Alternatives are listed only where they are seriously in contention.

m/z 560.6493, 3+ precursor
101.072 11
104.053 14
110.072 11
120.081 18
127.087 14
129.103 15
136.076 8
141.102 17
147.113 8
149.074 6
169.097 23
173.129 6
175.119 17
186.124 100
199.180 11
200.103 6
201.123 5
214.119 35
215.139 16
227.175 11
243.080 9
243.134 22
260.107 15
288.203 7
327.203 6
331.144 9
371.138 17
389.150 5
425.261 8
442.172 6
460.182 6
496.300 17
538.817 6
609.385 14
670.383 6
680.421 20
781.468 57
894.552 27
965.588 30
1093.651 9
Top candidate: NVIEMQAITALAHLR (99%)
Theoretical neutral mass: 1678.9189 Da
Precursor error: +4.3 ppm
Explained intensity: 74%
Bonds covered: 12 of 14
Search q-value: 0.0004
Neutral mass: 1678.926 Da
Peak labels:
101.072 → Q immonium
104.053 → M immonium
110.072 → H immonium
175.119 → y1
186.124 → a2
200.103 → internal QA
214.119 → b2
215.139 → internal IT
243.134 → internal IE
260.107 → internal MQ
288.203 → y2
327.203 → b3
331.144 → internal MQA
371.138 → internal EMQ-H2O
389.150 → internal EMQ
425.261 → y3
496.300 → y4
538.817 → y10-NH3^2+
609.385 → y5
680.421 → y6
781.468 → y7
894.552 → y8
965.588 → y9
1093.651 → y10

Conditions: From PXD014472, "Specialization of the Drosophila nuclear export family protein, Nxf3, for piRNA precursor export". Organism of origin: Drosophila melanogaster. The study asks how piRNA precursors from dual-strand clusters in Drosophila ovaries are exported from the nucleus, and identifies Bootlegger and Nxf3 as required factors. Nxf3 was immunoprecipitated from wild-type ovaries and its co-purifying proteins were identified by mass spectrometry. Digest: trypsin. MS2 spectra: HCD, acquired on Q Exactive HF.